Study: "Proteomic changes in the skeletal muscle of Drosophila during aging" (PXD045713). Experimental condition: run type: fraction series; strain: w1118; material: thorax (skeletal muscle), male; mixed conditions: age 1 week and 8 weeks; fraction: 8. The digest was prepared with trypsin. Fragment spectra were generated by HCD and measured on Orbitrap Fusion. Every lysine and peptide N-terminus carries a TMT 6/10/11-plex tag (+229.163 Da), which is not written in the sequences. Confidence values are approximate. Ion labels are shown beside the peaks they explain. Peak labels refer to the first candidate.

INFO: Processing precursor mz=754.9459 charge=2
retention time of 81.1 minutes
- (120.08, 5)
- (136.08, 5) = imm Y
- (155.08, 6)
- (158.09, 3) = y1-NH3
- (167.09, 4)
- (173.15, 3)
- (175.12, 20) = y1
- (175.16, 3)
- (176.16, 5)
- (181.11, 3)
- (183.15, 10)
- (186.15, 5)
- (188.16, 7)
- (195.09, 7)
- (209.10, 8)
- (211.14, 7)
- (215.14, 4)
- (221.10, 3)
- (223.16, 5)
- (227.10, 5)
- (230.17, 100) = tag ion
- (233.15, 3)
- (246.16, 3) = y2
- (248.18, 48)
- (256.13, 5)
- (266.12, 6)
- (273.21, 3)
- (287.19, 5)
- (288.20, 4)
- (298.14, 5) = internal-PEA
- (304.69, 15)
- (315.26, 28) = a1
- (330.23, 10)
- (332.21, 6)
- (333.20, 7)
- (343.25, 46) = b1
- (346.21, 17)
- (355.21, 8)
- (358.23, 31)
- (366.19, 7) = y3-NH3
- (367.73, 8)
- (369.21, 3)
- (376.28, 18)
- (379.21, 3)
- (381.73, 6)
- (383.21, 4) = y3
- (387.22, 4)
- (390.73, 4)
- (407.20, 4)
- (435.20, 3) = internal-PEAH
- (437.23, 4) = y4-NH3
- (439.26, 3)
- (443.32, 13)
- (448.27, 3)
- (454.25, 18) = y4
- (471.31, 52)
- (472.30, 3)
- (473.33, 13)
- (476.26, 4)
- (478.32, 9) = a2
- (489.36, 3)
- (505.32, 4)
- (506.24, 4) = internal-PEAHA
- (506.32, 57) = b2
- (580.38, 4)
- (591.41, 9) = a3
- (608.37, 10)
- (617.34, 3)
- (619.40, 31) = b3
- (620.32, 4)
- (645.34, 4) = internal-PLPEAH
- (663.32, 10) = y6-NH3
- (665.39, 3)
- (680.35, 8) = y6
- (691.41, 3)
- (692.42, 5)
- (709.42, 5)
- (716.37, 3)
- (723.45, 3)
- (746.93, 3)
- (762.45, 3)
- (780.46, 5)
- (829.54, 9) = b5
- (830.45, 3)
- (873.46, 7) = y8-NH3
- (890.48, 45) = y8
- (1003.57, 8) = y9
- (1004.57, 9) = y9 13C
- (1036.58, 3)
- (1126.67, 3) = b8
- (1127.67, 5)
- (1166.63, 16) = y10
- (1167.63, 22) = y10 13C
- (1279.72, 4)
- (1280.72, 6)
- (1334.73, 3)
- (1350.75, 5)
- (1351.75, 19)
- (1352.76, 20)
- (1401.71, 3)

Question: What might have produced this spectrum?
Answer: IYIPLPEAHAR
Estimated probability: 99%
Could also be: none close